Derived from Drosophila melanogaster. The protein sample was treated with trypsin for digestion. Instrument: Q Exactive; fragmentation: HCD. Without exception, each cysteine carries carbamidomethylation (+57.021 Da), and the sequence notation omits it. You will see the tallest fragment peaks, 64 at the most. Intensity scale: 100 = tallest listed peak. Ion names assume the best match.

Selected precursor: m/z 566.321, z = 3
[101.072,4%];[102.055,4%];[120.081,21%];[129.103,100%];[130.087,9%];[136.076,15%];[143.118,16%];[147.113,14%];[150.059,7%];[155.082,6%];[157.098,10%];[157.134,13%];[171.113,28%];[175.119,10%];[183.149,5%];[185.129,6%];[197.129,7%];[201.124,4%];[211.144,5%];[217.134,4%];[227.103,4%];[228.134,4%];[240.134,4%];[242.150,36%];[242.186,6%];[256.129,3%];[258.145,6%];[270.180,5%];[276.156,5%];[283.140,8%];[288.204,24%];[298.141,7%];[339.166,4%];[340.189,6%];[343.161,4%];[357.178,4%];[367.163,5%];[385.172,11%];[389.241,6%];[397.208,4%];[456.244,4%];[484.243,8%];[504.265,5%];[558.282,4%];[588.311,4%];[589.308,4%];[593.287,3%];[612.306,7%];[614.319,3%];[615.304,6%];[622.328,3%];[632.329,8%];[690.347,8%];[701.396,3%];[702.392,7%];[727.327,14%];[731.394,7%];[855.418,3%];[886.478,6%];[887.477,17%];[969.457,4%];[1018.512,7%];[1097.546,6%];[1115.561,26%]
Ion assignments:
| m/z | ion |
|---|---|
| 147.11 | y1 |
| 276.16 | y2 |
| 389.24 | y3 |
| 504.27 | y4 |
| 632.33 | y5 |
| 731.39 | y6 |
| 1018.51 | y9 |
| 1115.56 | y10 |
| 558.28 | y10++ |
| 622.33 | y11++ |
| 157.10 | b2 |
| 270.18 | b3 |
| 130.09 | y1-NH3 |
| 258.15 | y2-H2O |
| 614.32 | y5-H2O |
| 615.30 | y5-NH3 |
| 1097.55 | y10-H2O |
| 702.39 | b14-H2O++ |
| 129.10 | a2 |
| 242.19 | a3 |
| 242.15 | internal-GLA |
| 256.13 | internal-PGT |
| 339.17 | internal-EVQ-H2O |
| 343.16 | internal-VQD |
| 357.18 | internal-EVQ |
| 385.17 | internal-PGTE |
| 456.24 | internal-VQDL |
| 484.24 | internal-PGTEV |
| 101.07 | imm(Q) |
| 102.06 | imm(E) |
ID: VGLAIKPGTEVQDLEK
Reliability: 0.99
Other contenders: none close
Modifications: none; Elemental formula: C75H129N19O25; Calculated monoisotopic mass: 1695.9407 Da; Cleavages seen: 11 of 15; Protein: Ribulose-phosphate 3-epimerase (Rpe, Q95RV5); Location: 114-129; Observed mass: 1695.941 Da; Residues whose order the peaks leave open: V1-G2, A4-I5, G8-E10